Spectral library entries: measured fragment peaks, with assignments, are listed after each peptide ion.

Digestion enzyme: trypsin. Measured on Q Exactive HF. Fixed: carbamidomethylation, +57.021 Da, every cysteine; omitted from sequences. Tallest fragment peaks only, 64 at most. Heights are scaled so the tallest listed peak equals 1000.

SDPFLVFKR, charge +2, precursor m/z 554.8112
	mass=120.081, height=91 "imm. F"
	mass=129.102, height=110
	mass=130.708, height=19
	mass=131.082, height=43
	mass=136.076, height=62
	mass=147.113, height=18
	mass=157.061, height=253
	mass=175.072, height=194 "a2+"
	mass=175.119, height=305 "y1+"
	mass=185.831, height=17
	mass=203.067, height=150 "b2+"
	mass=213.087, height=31 "internal DP"
	mass=217.134, height=644 "internal PF-CO"
	mass=217.161, height=32
	mass=245.129, height=497 "internal PF"
	mass=261.159, height=27 "internal FL"
	mass=276.172, height=30 "internal FK"
	mass=286.189, height=30 "y2-NH3+"
	mass=300.120, height=121 "b3+"
	mass=303.216, height=50 "y2+"
	mass=331.721, height=45 "y5++"
	mass=334.105, height=19
	mass=358.214, height=182 "internal PFL"
	mass=360.156, height=44 "internal DPF"
	mass=360.228, height=21 "internal FLV"
	mass=403.147, height=22
	mass=405.257, height=77 "y6++"
	mass=419.189, height=40
	mass=429.283, height=23
	mass=433.256, height=35 "y3-NH3+"
	mass=447.190, height=62 "b4+"
	mass=450.283, height=323 "y3+"
	mass=453.782, height=940 "y7++"
	mass=457.282, height=40 "internal PFLV"
	mass=473.243, height=22 "internal DPFL"
	mass=511.301, height=31
	mass=532.328, height=36 "y4-NH3+"
	mass=549.351, height=678 "y4+"
	mass=560.273, height=37 "b5+"
	mass=645.406, height=24 "y5-NH3+"
	mass=662.435, height=1000 "y5+"
	mass=809.504, height=700 "y6+"
	mass=816.394, height=20
	mass=819.477, height=19
	mass=906.557, height=464 "y7+"
Match confidence: confident

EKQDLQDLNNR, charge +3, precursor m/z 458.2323
	mass=120.081, height=207
	mass=129.066, height=104
	mass=129.103, height=776
	mass=130.087, height=105
	mass=136.076, height=620
	mass=143.082, height=80
	mass=143.118, height=104
	mass=146.593, height=83
	mass=147.113, height=282
	mass=157.097, height=73
	mass=158.093, height=78 "y1-NH3+"
	mass=169.134, height=75
	mass=175.119, height=502 "y1+"
	mass=179.949, height=80
	mass=200.140, height=86 "internal LN-CO"
	mass=201.124, height=179
	mass=207.114, height=71
	mass=227.066, height=119
	mass=228.135, height=236 "internal LN"
	mass=234.146, height=188
	mass=240.135, height=210 "b2-H2O+"
	mass=242.148, height=77
	mass=244.093, height=123 "internal QD"
	mass=244.166, height=313
	mass=258.146, height=77 "b2+"
	mass=272.136, height=137 "y2-NH3+"
	mass=288.204, height=120
	mass=289.163, height=124 "y2+"
	mass=334.697, height=100
	mass=350.183, height=114
	mass=354.177, height=102
	mass=355.162, height=102
	mass=360.422, height=90
	mass=371.187, height=107 "y6-H2O++"
	mass=372.195, height=98
	mass=403.206, height=759 "y3+"
	mass=414.178, height=108
	mass=466.196, height=101
	mass=483.219, height=559 "b4-H2O+"
	mass=491.743, height=162
	mass=500.244, height=79
	mass=501.234, height=175 "b4+"
	mass=516.293, height=459 "y4+"
	mass=523.269, height=137
	mass=596.299, height=107 "b5-H2O+"
	mass=613.325, height=112 "y10-H2O++"
	mass=614.307, height=135
	mass=631.318, height=1000 "y5+"
	mass=636.838, height=102
	mass=742.347, height=235 "y6-NH3+"
	mass=759.379, height=177 "y6+"
	mass=817.416, height=127
	mass=822.373, height=98
	mass=946.471, height=183
	mass=947.461, height=88
	mass=1045.527, height=142
	mass=1368.360, height=96
Match confidence: confident

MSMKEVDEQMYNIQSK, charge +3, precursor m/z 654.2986
	mass=120.081, height=171
	mass=129.066, height=122
	mass=129.102, height=1000 "y1-H2O+"
	mass=130.086, height=117 "y1-NH3+"
	mass=136.076, height=714 "imm. Y"
	mass=146.063, height=182
	mass=147.112, height=196 "y1+"
	mass=175.119, height=115
	mass=191.084, height=273 "a2+"
	mass=201.123, height=118
	mass=204.134, height=155
	mass=215.140, height=103
	mass=216.099, height=116
	mass=219.080, height=235 "b2+"
	mass=228.135, height=214
	mass=229.118, height=211
	mass=234.144, height=384 "y2+"
	mass=243.135, height=138
	mass=245.076, height=312
	mass=278.112, height=253
	mass=332.687, height=181
	mass=344.194, height=175 "y3-H2O+"
	mass=345.177, height=296 "y3-NH3+"
	mass=362.205, height=275 "y3+"
	mass=376.738, height=115
	mass=392.699, height=181
	mass=402.236, height=143
	mass=409.156, height=120 "internal MYN"
	mass=459.257, height=169
	mass=475.293, height=249 "y4+"
	mass=476.215, height=135 "internal SMKE"
	mass=516.282, height=186
	mass=573.300, height=588
	mass=588.319, height=260
	mass=589.334, height=569 "y5+"
	mass=607.260, height=149 "b5+"
	mass=660.299, height=125
	mass=674.345, height=503
	mass=690.316, height=151
	mass=701.400, height=494
	mass=706.326, height=237 "b6+"
	mass=724.298, height=151
	mass=744.346, height=107
	mass=752.394, height=916 "y6+"
	mass=767.378, height=124
	mass=775.327, height=143
	mass=784.389, height=145
	mass=785.378, height=368
	mass=802.404, height=307
	mass=814.481, height=197
	mass=821.354, height=307 "b7+"
	mass=839.322, height=224
	mass=860.392, height=136
	mass=866.418, height=107 "y7-NH3+"
	mass=883.435, height=600 "y7+"
	mass=901.472, height=122
	mass=929.520, height=247
	mass=930.505, height=135
	mass=950.397, height=185 "b8+"
	mass=952.410, height=127
	mass=994.475, height=125 "y8-NH3+"
	mass=1058.552, height=406
	mass=1078.461, height=226 "b9+"
	mass=1145.547, height=105
Match confidence: confident

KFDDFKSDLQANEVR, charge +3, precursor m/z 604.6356
	mass=120.081, height=219 "imm. F"
	mass=129.102, height=1000
	mass=136.625, height=24
	mass=170.083, height=25
	mass=175.119, height=182 "y1+"
	mass=201.125, height=49
	mass=203.067, height=26 "internal SD"
	mass=231.149, height=122
	mass=235.106, height=25 "internal FD-CO"
	mass=259.143, height=38 "y4++"
	mass=263.104, height=36 "internal FD"
	mass=274.188, height=205 "y2+"
	mass=275.188, height=33
	mass=276.170, height=119 "b2+"
	mass=378.129, height=143 "internal FDD"
	mass=391.197, height=44 "b3+"
	mass=403.229, height=45 "y3+"
	mass=460.219, height=33
	mass=483.720, height=28 "b8-NH3++"
	mass=492.229, height=89 "b8++"
	mass=497.204, height=65
	mass=506.226, height=77 "b4+"
	mass=517.274, height=194 "y4+"
	mass=534.769, height=54
	mass=535.277, height=57
	mass=548.772, height=58 "b9++"
	mass=571.290, height=31 "y5-NH3+"
	mass=580.306, height=115 "y10++"
	mass=588.309, height=489 "y5+"
	mass=590.307, height=51
	mass=593.263, height=30
	mass=598.961, height=67 "precursor-NH3+++"
	mass=606.946, height=24
	mass=625.304, height=27
	mass=645.345, height=35
	mass=653.300, height=86 "b5+"
	mass=653.842, height=85 "y11++"
	mass=670.316, height=64
	mass=694.305, height=27
	mass=699.335, height=127 "y6-NH3+"
	mass=711.357, height=51 "y12++"
	mass=716.367, height=354 "y6+"
	mass=759.865, height=30 "y13-H2O++"
	mass=760.352, height=44 "y13-NH3++"
	mass=768.870, height=130 "y13++"
	mass=769.192, height=27
	mass=769.860, height=35 "b13++"
	mass=781.388, height=40 "b6+"
	mass=782.383, height=43
	mass=829.454, height=177 "y7+"
	mass=833.399, height=34 "y14-H2O++"
	mass=833.897, height=68 "y14-NH3++"
	mass=842.401, height=229 "y14++"
	mass=855.358, height=49
	mass=944.483, height=172 "y8+"
	mass=966.431, height=29 "b8-NH3+"
	mass=983.460, height=44 "b8+"
	mass=984.445, height=32
	mass=1031.511, height=499 "y9+"
	mass=1159.608, height=69 "y10+"
Match confidence: confident

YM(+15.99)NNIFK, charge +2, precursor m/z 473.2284
	mass=120.081, height=204 "imm. F"
	mass=120.091, height=18
	mass=129.102, height=215 "y1-H2O+"
	mass=129.113, height=19
	mass=130.086, height=142 "y1-NH3+"
	mass=136.076, height=1000 "imm. Y"
	mass=143.082, height=28
	mass=147.044, height=63
	mass=147.113, height=220 "y1+"
	mass=157.098, height=15
	mass=161.092, height=40
	mass=169.134, height=15
	mass=171.077, height=18
	mass=173.129, height=27
	mass=175.120, height=35
	mass=178.054, height=15
	mass=186.124, height=28
	mass=189.088, height=23
	mass=200.140, height=18
	mass=214.120, height=17
	mass=219.113, height=75
	mass=229.094, height=122 "internal NN"
	mass=230.081, height=338
	mass=245.169, height=16
	mass=247.108, height=63 "b2-CH4SO+"
	mass=255.146, height=16
	mass=262.086, height=24 "internal M(+15.99)N"
	mass=264.136, height=16
	mass=276.171, height=24 "y2-H2O+"
	mass=294.182, height=181 "y2+"
	mass=311.107, height=64 "b2+"
	mass=312.130, height=34
	mass=314.182, height=20
	mass=342.178, height=91 "internal NNI"
	mass=374.132, height=20
	mass=376.127, height=35 "internal M(+15.99)NN"
	mass=407.267, height=35 "y3+"
	mass=425.151, height=16 "b3+"
	mass=428.177, height=22
	mass=432.718, height=21
	mass=438.161, height=18
	mass=441.229, height=63 "precursor-CH4SO++"
	mass=461.219, height=21
	mass=475.196, height=26 "b4-CH4SO+"
	mass=489.215, height=48 "internal M(+15.99)NNI"
	mass=504.285, height=15 "y4-NH3+"
	mass=521.309, height=37 "y4+"
	mass=539.189, height=60 "b4+"
	mass=542.210, height=21
	mass=560.279, height=16
	mass=588.276, height=30 "b5-CH4SO+"
	mass=618.326, height=30 "y5-NH3+"
	mass=624.287, height=25
	mass=635.351, height=164 "y5+"
	mass=652.285, height=18 "b5+"
	mass=656.238, height=26
	mass=657.228, height=61
	mass=691.363, height=24
	mass=701.358, height=30
	mass=718.390, height=145 "y6-CH4SO+"
	mass=735.347, height=18 "b6-CH4SO+"
	mass=755.306, height=23
	mass=756.299, height=41
	mass=782.386, height=157 "y6+"
Match confidence: confident